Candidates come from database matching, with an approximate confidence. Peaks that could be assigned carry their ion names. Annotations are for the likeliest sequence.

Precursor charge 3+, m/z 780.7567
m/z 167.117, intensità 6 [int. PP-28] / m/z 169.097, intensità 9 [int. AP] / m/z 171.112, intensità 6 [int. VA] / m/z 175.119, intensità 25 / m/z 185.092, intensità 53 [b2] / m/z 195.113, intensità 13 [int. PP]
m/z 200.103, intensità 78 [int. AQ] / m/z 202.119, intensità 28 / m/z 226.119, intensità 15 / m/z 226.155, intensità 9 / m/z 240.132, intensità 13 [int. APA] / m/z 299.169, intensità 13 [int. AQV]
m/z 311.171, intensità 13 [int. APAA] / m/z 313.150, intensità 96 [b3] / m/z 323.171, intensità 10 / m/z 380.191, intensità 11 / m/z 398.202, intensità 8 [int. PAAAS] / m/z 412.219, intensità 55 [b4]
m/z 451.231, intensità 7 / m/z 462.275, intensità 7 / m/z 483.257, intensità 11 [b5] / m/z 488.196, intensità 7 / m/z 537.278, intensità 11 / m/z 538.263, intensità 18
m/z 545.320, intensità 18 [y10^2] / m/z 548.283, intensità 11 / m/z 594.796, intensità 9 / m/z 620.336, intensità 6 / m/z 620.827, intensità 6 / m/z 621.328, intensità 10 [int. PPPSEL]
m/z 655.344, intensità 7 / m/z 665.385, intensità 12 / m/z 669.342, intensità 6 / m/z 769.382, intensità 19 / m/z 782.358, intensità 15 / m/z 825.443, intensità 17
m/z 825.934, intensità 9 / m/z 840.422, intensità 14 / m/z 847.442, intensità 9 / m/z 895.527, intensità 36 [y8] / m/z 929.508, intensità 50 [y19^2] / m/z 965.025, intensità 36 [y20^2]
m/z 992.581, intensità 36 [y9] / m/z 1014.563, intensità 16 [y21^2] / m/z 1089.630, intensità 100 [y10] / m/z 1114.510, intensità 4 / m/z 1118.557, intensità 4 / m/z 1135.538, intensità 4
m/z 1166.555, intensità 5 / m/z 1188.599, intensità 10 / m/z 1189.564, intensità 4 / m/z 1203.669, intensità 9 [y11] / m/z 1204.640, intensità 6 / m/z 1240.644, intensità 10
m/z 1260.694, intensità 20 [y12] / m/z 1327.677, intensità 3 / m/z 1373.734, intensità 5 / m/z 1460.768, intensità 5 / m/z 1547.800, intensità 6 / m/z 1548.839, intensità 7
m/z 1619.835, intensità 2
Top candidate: [+42.0106]-AAQVAPAAASSLGNPPPPPSELKK (0.90)
Calculated monoisotopic mass: 2339.2485 Da | Precursor error: -0.1 ppm | Backbone bonds with an ion: 9 of 23 | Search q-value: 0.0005 | Order not fixed by the main ion series: A1-A2, P6-L12, P17-K24

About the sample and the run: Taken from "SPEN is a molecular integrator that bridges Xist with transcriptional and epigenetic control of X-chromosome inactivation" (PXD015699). The sample analysed here came from Mus musculus. Recorded for this sample: material: nuclear extract; extract: GFP-trap immunoprecipitate. The digesting enzyme was trypsin. Fragmentation was carried out by HCD, with Q Exactive HF-X as the instrument.